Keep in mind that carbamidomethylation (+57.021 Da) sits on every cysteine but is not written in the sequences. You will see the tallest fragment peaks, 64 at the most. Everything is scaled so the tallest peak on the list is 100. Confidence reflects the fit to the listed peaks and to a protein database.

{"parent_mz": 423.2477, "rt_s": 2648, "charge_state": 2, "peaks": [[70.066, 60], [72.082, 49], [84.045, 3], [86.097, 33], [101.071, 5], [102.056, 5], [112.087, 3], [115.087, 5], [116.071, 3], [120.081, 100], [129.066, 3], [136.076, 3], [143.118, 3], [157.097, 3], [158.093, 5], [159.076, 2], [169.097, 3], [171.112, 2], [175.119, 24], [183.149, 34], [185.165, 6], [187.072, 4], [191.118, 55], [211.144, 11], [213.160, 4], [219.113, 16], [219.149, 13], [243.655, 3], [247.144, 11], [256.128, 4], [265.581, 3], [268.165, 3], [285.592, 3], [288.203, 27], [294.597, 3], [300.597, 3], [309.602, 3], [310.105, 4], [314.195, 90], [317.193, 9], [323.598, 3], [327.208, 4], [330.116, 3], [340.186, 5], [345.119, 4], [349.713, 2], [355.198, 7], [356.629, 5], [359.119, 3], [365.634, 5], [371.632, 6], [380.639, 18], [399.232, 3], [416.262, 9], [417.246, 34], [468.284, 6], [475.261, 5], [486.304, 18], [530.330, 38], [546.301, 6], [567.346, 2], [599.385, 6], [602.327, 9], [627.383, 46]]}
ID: FAPLELR
Estimated probability: 0.99
Modifications: none; Calculated mass: 844.4807 Da; Mass error: +0.2 ppm; Bond coverage: 6 of 6; From protein: Transcription-repair-coupling factor (mfd, Q0RCG4); Location: 1174-1180; Protein's organism: Frankia alni; Neutral mass: 844.481 Da
Ions assigned:
mz,ion
175.119,y1
288.203,y2
417.246,y3
530.330,y4
627.383,y5
314.195,y5++
349.713,y6++
219.113,b2
158.093,y1-NH3
399.232,y3-H2O
191.118,a2
169.097,int. AP
183.149,int. PL-CO
211.144,int. PL
340.186,int. PLE
70.066,imm(P)
84.045,imm(E-H2O)
86.097,imm(L/I)
102.056,imm(E)
112.087,imm(R-NH3)
120.081,imm(F)

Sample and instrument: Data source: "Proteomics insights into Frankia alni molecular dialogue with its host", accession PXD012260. This sample is of Frankia alni ACN14a origin. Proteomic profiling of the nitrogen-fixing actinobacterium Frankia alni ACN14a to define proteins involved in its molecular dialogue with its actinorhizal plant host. Sample conditions: strain: ACN14a. Protease for the digest: trypsin. Analysis was carried out on Q Exactive.